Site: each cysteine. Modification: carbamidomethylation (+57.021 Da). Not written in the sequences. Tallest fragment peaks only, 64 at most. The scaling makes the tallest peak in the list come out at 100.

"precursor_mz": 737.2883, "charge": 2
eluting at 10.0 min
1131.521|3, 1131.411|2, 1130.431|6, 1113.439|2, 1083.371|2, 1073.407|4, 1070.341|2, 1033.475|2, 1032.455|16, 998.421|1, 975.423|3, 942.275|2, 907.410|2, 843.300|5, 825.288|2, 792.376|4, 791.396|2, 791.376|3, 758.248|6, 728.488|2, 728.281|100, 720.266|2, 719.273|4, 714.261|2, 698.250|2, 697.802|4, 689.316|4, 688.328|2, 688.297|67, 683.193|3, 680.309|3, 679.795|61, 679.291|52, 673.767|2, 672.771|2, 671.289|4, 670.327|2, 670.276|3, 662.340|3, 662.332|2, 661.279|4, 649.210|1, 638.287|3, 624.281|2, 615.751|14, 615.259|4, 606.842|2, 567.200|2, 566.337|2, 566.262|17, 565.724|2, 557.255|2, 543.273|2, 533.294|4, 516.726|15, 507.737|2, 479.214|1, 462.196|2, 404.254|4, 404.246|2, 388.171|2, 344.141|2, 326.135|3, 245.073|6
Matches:
- EDVGS[Phospho]DEEEEKK [0.99]
PTMs: phosphorylation on S5
Error: +4.4 ppm
Share of listed intensity explained: 56%
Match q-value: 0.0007
Cleavage: one end was not made by the enzyme
Order taken from the database: S5-D6, E10-K12
Fragment annotation:
- 245.073: b2
- 326.135: b3-H2O
- 344.141: b3
- 404.254: y3
- 516.726: y9-H3PO4++
- 533.294: y4
- 565.724: y9++
- 566.262: y10-H3PO4++
- 615.259: y10++
- 662.332: y5
- 672.771: y11++
- 683.193: b6
- 688.297: precursor-H3PO4++
- 714.261: b7-H3PO4
- 728.281: precursor-H2O++
- 791.376: y6
- 843.300: b8-H3PO4
- 975.423: y8-H3PO4
- 1032.455: y9-H3PO4
- 1070.341: b9
- 1073.407: y8
- 1130.431: y9
- 1131.521: y10-H3PO4

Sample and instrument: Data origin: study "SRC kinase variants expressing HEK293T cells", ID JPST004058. Species of origin: Homo sapiens. Experimental condition: strain: HEK293T; material: cell lysate; extract: TiO2 phosphopeptide enrichment. Enzyme used for proteolysis: trypsin.